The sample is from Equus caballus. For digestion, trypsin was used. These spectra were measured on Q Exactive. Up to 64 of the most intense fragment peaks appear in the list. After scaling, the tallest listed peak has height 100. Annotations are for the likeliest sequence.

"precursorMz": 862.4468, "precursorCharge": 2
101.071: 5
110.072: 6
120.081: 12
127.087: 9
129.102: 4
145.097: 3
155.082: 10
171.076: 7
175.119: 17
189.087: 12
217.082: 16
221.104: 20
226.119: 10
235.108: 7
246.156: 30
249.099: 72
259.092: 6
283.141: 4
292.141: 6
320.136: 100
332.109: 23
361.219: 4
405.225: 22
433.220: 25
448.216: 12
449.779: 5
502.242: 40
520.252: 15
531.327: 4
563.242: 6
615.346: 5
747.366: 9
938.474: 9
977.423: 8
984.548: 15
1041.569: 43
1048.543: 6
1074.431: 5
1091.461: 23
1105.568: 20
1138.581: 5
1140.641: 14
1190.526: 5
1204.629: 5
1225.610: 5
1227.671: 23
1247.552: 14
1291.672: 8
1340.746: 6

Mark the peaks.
{"175.119": "y1", "361.219": "y3", "1048.543": "y9", "1105.568": "y10", "1204.629": "y11", "1291.672": "y12", "249.099": "b2", "320.136": "b3", "433.220": "b4", "520.252": "b5", "984.548": "y9-64", "1041.569": "y10-64", "1140.641": "y11-64", "1227.671": "y12-64", "1340.746": "y13-64", "502.242": "b5-18", "221.104": "a2", "292.141": "a3", "405.225": "a4", "127.087": "int GP-28", "155.082": "int GP", "226.119": "int PQ", "283.141": "int GPQ", "101.071": "immonium Q", "110.072": "immonium H"}

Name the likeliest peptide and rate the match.
* [-17.0265]-QHALSVGPQTTM[+15.9949]LSVR - 99%

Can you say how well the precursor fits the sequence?
The calculated value is m/z 862.4434, and the resulting error is +3.9 ppm.

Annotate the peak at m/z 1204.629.
m/z 1204.629 is labelled y11, which refers to the last 11 residues (VGPQTTMLSVR), charge 1+.

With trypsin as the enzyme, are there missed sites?
Missed cleavages: none.